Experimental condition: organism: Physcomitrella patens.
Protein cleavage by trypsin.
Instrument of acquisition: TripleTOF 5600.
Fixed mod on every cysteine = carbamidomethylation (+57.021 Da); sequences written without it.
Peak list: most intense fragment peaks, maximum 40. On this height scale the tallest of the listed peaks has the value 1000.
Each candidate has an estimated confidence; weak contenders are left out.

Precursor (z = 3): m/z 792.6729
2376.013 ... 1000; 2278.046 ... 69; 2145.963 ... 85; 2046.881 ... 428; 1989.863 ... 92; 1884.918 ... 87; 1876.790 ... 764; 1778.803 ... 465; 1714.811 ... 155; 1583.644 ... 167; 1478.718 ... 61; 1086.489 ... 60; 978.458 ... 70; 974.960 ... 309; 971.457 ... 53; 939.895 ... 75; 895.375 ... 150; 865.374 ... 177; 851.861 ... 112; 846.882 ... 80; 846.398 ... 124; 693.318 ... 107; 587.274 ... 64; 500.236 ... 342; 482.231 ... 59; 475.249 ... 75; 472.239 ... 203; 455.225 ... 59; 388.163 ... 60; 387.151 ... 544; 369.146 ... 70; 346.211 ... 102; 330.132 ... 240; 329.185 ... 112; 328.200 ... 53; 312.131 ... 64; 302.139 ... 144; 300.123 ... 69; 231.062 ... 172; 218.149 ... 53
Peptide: DDVGISSGS[Phospho]GTRGELGDM[Oxidation]AEQAK [70%] / DDVGISSGSGT[Phospho]RGELGDM[Oxidation]AEQAK [25%]
Observed mass: 2374.997 Da
Peaks accounted for (top candidate): 218.149 [y2] | 346.211 [y3] | 475.249 [y4] | 693.318 [y6] | 865.374 [y8] | 978.458 [y9] | 1478.718 [y14] | 851.861 [y16^2] | 895.375 [y17^2] | 1876.790 [y18] | 1989.863 [y19] | 2046.881 [y20] | 2145.963 [y21] | 231.062 [b2] | 330.132 [b3] | 387.151 [b4] | 500.236 [b5] | 587.274 [b6] | 328.200 [y3-H2O] | 329.185 [y3-NH3] | 846.398 [y17-H3PO4^2] | 1778.803 [y18-H3PO4] | 974.960 [y20-H3PO4^2] | 369.146 [b4-H2O] | 482.231 [b5-H2O] | 302.139 [a3] | 472.239 [a5] | 2376.013 [precursor]